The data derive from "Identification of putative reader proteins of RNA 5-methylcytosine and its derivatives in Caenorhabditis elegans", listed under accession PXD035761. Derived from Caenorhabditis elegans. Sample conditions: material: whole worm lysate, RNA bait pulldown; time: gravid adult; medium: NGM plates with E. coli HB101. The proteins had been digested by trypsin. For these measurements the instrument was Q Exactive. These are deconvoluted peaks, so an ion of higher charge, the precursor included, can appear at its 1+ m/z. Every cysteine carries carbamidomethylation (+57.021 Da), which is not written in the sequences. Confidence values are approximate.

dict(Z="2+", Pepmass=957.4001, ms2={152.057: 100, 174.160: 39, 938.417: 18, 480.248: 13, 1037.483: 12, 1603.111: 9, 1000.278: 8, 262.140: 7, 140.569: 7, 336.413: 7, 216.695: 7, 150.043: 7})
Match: ATGSSDDDQVDDDLFADK (prob. 0.60)
Precursor neutral mass: 1912.786 Da
Identified fragments:
mz,ion
262.140,y2
480.248,y4
938.417,y8
1037.483,y9